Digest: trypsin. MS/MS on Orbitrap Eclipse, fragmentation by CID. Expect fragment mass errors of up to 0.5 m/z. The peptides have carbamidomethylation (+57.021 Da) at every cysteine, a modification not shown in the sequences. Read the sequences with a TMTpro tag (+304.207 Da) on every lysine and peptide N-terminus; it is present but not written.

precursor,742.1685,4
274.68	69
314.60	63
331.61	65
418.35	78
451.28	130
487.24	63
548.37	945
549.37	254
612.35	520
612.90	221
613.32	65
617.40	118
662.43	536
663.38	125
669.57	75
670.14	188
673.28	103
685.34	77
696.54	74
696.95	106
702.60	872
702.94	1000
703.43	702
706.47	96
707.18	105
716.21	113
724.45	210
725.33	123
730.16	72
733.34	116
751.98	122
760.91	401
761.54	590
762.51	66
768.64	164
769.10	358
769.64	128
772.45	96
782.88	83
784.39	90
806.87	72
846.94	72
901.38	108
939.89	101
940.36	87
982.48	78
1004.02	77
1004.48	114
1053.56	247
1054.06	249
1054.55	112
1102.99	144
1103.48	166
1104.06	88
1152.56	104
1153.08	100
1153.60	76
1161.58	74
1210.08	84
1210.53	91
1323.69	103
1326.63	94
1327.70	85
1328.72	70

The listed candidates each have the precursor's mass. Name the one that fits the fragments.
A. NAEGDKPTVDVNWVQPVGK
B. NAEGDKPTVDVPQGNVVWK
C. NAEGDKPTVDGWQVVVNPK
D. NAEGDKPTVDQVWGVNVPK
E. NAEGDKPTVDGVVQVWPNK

Result: C, NAEGDKPTVDGWQVVVNPK.

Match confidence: 99%
Fragment assignments: 548.37 -> y2 | 761.54 -> y4 | 662.43 -> y3 | 612.35 -> b6^2 | 760.91 -> b9^2 | 549.37 -> y2 iso1 | 1053.56 -> b14^2 | 1103.48 -> b15^2 | 451.28 -> y1 | 663.38 -> y3 iso1 | 751.98 -> b9-H2O^2 | 1004.48 -> b13^2 | 1152.56 -> b16^2 | 939.89 -> b12^2 | 1210.08 -> b17^2 | 846.94 -> b11^2 | 274.68 -> y2^2 | 762.51 -> y4 iso1 | 331.61 -> y3^2